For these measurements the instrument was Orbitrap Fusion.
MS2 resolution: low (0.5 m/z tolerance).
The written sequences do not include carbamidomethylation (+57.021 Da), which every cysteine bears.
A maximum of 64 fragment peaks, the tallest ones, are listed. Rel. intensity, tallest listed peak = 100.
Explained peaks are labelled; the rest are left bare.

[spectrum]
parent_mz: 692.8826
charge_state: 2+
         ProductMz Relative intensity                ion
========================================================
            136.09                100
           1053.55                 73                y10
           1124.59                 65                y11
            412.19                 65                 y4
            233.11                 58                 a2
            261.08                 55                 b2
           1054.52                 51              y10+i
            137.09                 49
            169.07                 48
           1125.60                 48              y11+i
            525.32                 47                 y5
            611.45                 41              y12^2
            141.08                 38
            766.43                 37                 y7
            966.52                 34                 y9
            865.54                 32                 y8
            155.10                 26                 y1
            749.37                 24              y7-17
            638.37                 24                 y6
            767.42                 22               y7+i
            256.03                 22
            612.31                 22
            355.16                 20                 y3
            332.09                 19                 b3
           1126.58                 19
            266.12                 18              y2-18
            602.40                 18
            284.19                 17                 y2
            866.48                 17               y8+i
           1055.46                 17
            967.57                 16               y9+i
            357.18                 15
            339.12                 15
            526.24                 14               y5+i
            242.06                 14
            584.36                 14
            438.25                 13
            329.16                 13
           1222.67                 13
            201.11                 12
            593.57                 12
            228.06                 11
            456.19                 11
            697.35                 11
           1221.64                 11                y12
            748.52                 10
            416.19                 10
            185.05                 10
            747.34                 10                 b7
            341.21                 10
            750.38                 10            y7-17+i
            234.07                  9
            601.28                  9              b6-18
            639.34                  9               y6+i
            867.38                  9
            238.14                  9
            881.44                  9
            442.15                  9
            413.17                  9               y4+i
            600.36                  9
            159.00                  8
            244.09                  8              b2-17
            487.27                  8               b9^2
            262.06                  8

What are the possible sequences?
YPASTVQILGAEK(+8.01) (0.99)

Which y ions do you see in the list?
y1, y2, y3, y4, y5, y6, y7, y8, y9, y10, y11 and y12.